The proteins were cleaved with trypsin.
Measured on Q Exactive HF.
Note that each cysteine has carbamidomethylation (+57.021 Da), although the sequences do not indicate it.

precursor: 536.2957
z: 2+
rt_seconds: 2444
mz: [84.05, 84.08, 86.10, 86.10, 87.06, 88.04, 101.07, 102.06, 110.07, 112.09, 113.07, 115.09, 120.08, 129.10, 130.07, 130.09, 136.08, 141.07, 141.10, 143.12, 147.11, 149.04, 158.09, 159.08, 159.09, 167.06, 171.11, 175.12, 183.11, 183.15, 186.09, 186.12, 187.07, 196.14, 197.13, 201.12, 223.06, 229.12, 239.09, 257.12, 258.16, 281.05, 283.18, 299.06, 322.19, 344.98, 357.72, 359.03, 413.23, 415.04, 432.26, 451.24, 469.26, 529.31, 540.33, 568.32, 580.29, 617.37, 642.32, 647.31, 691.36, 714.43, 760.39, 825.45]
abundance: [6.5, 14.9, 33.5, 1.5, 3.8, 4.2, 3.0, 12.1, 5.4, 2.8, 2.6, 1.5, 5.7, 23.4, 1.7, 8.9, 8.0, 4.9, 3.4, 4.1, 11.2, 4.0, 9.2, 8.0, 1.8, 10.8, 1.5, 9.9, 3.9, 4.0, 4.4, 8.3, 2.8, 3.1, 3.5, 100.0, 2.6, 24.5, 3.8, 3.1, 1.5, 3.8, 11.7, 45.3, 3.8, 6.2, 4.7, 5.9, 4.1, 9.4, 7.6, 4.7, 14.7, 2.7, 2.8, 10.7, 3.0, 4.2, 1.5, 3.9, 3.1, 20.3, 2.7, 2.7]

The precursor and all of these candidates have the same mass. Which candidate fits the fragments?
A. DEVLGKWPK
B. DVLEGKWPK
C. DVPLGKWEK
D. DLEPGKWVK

DLEPGKWVK, option D. The number of matched b and y ions is 1 for A, 1 for B, 1 for C and 6 for D.

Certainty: confident
Explained peaks: y1 (147.11) | y3 (432.26) | y5 (617.37) | y6 (714.43) | y6^2+ (357.72) | b2 (229.12) | y1-H2O (129.10) | y1-NH3 (130.09) | y7-H2O (825.45) | y7-H2O^2+ (413.23) | a1 (88.04) | a2 (201.12) | int. GK (186.12) | int. PGK (283.18) | int. PGKW (469.26) | int. PGKWV (568.32) | E-H2O immonium (84.05) | K-NH3 immonium (84.08) | L/I immonium (86.10) | E immonium (102.06) | W immonium (159.09)